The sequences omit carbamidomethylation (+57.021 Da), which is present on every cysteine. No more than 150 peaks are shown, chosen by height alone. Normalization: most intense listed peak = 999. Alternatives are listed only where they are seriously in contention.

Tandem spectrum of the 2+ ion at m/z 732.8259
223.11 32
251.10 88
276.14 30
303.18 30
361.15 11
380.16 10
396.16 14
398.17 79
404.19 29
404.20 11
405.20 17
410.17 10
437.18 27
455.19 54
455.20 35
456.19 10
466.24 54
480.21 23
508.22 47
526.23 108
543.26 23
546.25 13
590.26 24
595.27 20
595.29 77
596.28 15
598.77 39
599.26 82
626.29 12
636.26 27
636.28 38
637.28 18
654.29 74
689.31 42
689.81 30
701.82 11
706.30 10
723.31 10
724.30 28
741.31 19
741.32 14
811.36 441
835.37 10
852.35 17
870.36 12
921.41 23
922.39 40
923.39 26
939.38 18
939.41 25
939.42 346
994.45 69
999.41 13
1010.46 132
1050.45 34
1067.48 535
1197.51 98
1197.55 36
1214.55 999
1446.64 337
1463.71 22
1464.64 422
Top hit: SYFGAQSEEYQR [confident, 99%]
Chemical formula: C64H89N17O23 | Calculated monoisotopic mass: 1463.6317 Da | Intensity explained: 82% | Backbone bonds with an ion: 10 of 11 | Protein: Uncharacterized protein (A0A6M4B9K2) | Position in protein: 23-34 | Measured neutral mass: 1463.637 Da | Cleavage: one end was not made by the enzyme
Interpreted peaks: 223.11 is a2; 251.10 is b2; 276.14 is internal-FGA; 303.18 is y2; 380.16 is b3-H2O; 398.17 is b3; 437.18 is b4-H2O; 455.19 is b4; 466.24 is y3; 508.22 is b5-H2O; 526.23 is b5; 595.29 is y4; 598.77 is y10-H2O^2; 599.26 is y10-NH3^2; 626.29 is a6; 636.28 is b6-H2O; 654.29 is b6; 689.31 is y11^2; 689.81 is y11^2+i; 723.31 is b7-H2O; 741.32 is b7; 811.36 is y6; 852.35 is b8-H2O; 870.36 is b8; 921.41 is y7-H2O; 922.39 is y7-NH3; 923.39 is y7-NH3+i; 939.42 is y7; 999.41 is b9; 1010.46 is y8; 1050.45 is y9-NH3; 1067.48 is y9; 1197.51 is y10-NH3; 1214.55 is y10; 1464.64 is precursor

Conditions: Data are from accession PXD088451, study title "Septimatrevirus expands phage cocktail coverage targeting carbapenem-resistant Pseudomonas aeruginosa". For digestion, trypsin was used. Instrument | timsTOF HT.